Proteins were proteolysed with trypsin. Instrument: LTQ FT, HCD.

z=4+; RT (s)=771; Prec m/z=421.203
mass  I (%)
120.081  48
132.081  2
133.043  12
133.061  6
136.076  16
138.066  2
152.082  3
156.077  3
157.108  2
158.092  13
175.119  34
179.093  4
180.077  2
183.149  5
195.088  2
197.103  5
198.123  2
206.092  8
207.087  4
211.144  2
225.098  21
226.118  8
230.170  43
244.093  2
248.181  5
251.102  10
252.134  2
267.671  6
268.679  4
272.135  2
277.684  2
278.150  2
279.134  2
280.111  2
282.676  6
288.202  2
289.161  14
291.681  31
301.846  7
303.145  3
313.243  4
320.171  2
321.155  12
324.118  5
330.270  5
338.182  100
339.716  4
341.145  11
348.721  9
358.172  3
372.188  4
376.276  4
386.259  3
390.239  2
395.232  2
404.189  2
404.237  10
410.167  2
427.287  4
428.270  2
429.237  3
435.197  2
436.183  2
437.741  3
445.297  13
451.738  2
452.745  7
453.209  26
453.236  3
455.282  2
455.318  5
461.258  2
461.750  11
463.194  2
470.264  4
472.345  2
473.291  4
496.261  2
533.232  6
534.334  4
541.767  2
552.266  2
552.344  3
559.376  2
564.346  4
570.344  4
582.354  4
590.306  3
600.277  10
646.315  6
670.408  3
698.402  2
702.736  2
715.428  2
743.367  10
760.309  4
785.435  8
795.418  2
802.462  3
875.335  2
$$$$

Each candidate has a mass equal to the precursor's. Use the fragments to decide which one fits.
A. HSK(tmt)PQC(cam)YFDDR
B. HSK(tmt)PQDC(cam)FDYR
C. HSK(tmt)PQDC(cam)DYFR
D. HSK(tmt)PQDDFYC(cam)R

Selected: B, HSK(tmt)PQDC(cam)FDYR. In terms of matched b and y ions, the counts are 6 for A, 12 for B, 10 for C and 8 for D.

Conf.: very high, 99%
Labelled peaks: y2 at 338.182, F immonium at 120.081, intact tag at 230.170, y1 at 175.119, b3 2+ at 291.681, y3 at 453.209, b2 at 225.098, Y immonium at 136.076, y1-NH3 at 158.092, int(SK(tmt)) at 445.297, y2-NH3 at 321.155, C(cam) immonium at 133.043, int(PQD) at 341.145, b6 2+ at 461.750, b5 2+ at 404.237, y4 at 600.277, int(PQ) at 226.118, b6-H2O 2+ at 452.745, b3-H2O 2+ at 282.676, a2 at 197.103, int(K(tmt)P) at 455.318, int(SK(tmt)-H2O) at 427.287, b3 at 582.354, b3-H2O at 564.346, b2-H2O at 207.087, y5 at 760.309, int(SK(tmt)PQ) at 670.408, b6-NH3 2+ at 453.236, y3-NH3 at 436.183, int(K(tmt)PQD) at 698.402, b7 2+ at 541.767, y3-H2O at 435.197, int(QD) at 244.093, b5-H2O 2+ at 395.232, int(PQ-CO) at 198.123, y1-H2O at 157.108, y2-H2O at 320.171, y6 at 875.335